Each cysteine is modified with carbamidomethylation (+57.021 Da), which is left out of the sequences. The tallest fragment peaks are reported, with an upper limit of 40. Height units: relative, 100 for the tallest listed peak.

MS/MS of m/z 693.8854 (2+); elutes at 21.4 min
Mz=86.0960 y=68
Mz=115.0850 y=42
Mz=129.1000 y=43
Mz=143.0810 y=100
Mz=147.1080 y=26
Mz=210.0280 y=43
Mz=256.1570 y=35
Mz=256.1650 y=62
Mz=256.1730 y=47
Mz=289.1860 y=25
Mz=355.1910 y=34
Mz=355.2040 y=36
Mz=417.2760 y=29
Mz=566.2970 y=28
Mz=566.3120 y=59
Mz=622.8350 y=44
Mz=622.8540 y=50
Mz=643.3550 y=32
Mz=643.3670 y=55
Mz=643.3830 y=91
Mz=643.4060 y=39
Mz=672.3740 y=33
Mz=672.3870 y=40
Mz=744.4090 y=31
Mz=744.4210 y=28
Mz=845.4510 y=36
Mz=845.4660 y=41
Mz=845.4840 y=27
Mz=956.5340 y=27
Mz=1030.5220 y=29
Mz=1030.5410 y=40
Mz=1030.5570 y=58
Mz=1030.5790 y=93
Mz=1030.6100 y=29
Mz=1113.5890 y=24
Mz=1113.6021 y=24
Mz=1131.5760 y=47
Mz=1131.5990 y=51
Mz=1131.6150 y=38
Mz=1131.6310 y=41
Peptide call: (carb)-VLTGQTTPEKAAK (prob. 80%)
Peak annotations:
143.0810	b(1)
643.3830	y(6)
86.0960	L/I immonium
256.1650	b(2)
1030.5570	y(10)
1131.5990	y(11)
622.8540	y(12)²⁺
115.0850	a(1)
845.4660	y(8)
417.2760	y(4)
744.4210	y(7)
566.2970	y(11)²⁺
289.1860	y(3)
1113.5890	y(11)-H2O

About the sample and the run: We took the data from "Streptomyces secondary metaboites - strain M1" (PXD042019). Taxonomy: Streptomyces globisporus. Sample details: strain: M1 (rhizosphere isolate); material: mycelium (intracellular proteins); time: 3 days; extract: tryptic/Lys-C peptides of TCA-precipitated protein. Digested with trypsin. Instrument: TripleTOF 5600.